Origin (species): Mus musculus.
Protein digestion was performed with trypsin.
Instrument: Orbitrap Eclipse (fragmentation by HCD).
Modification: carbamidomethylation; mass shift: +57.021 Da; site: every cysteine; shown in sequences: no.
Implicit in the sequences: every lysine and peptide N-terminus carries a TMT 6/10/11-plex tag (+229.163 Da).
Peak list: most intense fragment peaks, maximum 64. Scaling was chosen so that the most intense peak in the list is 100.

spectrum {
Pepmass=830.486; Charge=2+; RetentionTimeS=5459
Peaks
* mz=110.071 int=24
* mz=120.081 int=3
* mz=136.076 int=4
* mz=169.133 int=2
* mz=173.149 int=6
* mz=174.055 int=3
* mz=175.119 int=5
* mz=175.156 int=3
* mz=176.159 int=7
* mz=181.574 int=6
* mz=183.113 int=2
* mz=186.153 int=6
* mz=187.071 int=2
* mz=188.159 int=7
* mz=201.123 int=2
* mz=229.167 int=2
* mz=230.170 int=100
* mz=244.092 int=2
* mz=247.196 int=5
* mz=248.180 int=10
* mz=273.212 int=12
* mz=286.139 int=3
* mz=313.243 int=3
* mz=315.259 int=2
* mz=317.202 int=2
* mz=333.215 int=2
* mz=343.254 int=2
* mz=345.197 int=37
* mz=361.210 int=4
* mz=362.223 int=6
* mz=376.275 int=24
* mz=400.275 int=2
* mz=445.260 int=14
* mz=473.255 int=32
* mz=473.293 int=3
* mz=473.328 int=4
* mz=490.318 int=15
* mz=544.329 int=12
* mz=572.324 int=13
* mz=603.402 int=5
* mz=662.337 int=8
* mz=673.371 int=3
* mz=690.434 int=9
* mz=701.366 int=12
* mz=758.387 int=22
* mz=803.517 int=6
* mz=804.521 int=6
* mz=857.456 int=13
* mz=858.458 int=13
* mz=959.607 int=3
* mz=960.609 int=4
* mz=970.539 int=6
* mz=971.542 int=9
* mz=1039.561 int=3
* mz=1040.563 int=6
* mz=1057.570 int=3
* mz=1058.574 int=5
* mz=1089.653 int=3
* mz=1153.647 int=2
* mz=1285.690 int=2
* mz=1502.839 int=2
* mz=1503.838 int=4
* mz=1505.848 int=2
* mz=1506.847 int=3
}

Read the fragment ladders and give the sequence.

At charge 2+, a precursor m/z of 830.486 gives a neutral mass of 1658.957 Da.

Beginning at water plus a proton (19.018), read the y ions from the C-terminus:
y1 376.275: +357.257 = K(+229.16)
y2 490.318: +114.043 = N
y3 603.402: +113.084 = L/I
y4 690.434: +87.032 = S
y5 803.517: +113.083 = L/I
y? 959.607: +156.090 = possibly R, or G + V (order not shown)
MH+ exceeds the last y ion by 700.36, corresponding to residues left unassigned

Reading the b ions from the N-terminus, with a proton (1.007) as the start:
b1 345.197: +344.190 = D with the terminal +229.16
b2 473.255: +128.058 = Q
b3 572.324: +99.069 = V
b4 701.366: +129.042 = E
b5 758.387: +57.021 = G
b6 857.456: +99.069 = V
b7 970.539: +113.083 = L/I
b8 1057.570: +87.031 = S
What remains between the final b ion and the whole peptide (MH+, less water)? 584.38 = residues left unassigned

matched_peptide = DQVEGVLSINK; calculated_mass = 1658.961 Da. The masses do not tell L from I, so that choice is not read from the ladders.

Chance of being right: 0.99
Peak identities: 183.113 internal LS-H2O | 187.071 internal EG | 201.123 internal LS | 230.170 tag ion | 286.139 internal VEG | 317.202 a1 | 345.197 b1 | 376.275 y1 | 445.260 a2 | 473.255 b2 | 473.293 y2-NH3 | 490.318 y2 | 544.329 a3 | 572.324 b3 | 603.402 y3 | 673.371 a4 | 690.434 y4 | 701.366 b4 | 758.387 b5 | 803.517 y5 | 804.521 y5 iso1 | 857.456 b6 | 858.458 b6 iso1 | 959.607 y7 | 970.539 b7 | 1039.561 b8-H2O | 1057.570 b8